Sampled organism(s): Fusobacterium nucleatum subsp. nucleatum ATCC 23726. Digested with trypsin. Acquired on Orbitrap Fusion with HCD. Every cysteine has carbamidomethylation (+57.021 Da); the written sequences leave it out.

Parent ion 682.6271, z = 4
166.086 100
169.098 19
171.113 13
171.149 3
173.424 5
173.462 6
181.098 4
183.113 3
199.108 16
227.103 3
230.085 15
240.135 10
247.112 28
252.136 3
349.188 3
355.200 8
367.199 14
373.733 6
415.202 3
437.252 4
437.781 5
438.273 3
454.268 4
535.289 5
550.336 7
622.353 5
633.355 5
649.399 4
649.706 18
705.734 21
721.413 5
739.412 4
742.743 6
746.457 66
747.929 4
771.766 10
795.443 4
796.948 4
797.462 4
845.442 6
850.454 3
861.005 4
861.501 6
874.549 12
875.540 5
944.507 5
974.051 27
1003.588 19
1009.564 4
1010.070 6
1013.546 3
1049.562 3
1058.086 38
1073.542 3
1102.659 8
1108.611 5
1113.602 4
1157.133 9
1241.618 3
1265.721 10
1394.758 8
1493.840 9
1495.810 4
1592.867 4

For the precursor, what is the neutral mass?
Subtract 1.00728 from the m/z and multiply the result by 4: 2726.479 Da.

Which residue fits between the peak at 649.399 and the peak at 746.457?
They sit 97.058 apart, and that matches proline (P) (residue mass 97.053).

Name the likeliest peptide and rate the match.
VM(ox)PAPTPAPEKVVEYVEKPVIVYR
Conf.: 0.99

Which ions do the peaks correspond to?
437.252 y3+; 550.336 y4+; 649.399 y5+; 746.457 y6+; 373.733 y6++; 874.549 y7+; 437.781 y7++; 1003.588 y8+; 1102.659 y9+; 1265.721 y10+; 633.355 y10++; 1394.758 y11+; 1493.840 y12+; 796.948 y13++; 861.005 y14++; 974.051 y16++; 649.706 y16+++; 1009.564 y17++; 1058.086 y18++; 705.734 y18+++; 1108.611 y19++; 739.412 y19+++; 1157.133 y20++; 771.766 y20+++; 795.443 y21+++; 247.112 b2+; 415.202 b4+; 1049.562 y18-NH3++; 183.113 b2-CH4SO+; 169.098 internal PA; 171.113 internal PT-CO; 181.098 internal PT-H2O; 199.108 internal PT; 227.103 internal PE; 355.200 internal PEK; 367.199 internal PAPT; 454.268 internal PEKV; 535.289 internal PAPTPA; 622.353 internal PAPEKV; 861.501 y14++ M+1; 1010.070 y17++ M+1

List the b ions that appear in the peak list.
b2 and b4.

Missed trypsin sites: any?
Number missed: 1, directly after K11.

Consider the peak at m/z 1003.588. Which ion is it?
m/z 1003.588 is due to y8+, that is, the last 8 residues (EKPVIVYR), charge 1+.

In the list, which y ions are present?
y3, y4, y5, y6, y7, y8, y9, y10, y11, y12, y13, y14, y16, y17, y18, y19, y20 and y21.